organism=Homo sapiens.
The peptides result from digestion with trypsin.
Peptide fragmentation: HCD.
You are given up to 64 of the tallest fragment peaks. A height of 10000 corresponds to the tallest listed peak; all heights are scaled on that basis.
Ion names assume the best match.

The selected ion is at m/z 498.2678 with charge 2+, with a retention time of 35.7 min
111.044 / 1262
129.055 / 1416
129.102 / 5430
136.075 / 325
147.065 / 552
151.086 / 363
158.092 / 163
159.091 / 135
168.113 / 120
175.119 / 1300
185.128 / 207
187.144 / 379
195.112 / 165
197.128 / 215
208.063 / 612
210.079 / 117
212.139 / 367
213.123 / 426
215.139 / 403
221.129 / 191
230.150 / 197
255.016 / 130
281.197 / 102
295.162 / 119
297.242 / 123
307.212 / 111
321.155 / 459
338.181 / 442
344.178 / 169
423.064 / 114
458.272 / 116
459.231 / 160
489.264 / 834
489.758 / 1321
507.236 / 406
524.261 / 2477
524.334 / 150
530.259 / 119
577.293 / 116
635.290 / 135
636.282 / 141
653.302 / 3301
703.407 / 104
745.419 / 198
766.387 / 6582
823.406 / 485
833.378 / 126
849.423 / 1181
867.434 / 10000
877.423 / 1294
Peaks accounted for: 175.119: y1 +R, 338.181: y2 +Y, 524.261: y3 +W, 653.302: y4 +E, 766.387: y5 +I, 867.434: y6 +T, 230.150: b2 +KT, 158.092: y1-NH3, 321.155: y2-NH3, 507.236: y3-NH3, 635.290: y4-H2O, 636.282: y4-NH3, 849.423: y6-H2O, 212.139: b2-H2O, 213.123: b2-NH3, 489.264: precursor-H2O++, 489.758: precursor-NH3++, 187.144: int(TI-CO), 197.128: int(TI-H2O), 215.139: int(TI), 344.178: int(TIE), 530.259: int(TIEW), 136.075: imm(Y), 159.091: imm(W)
Proposed sequence: KTIEWYR
Confidence: very strong
Other candidates: none close
Formula: C47H70N12O12 | Mass error: -2.6 ppm | Share of listed intensity explained: 69% | Cleavages seen: 6 of 6 | Species: Homo sapiens | Precursor neutral mass: 994.521 Da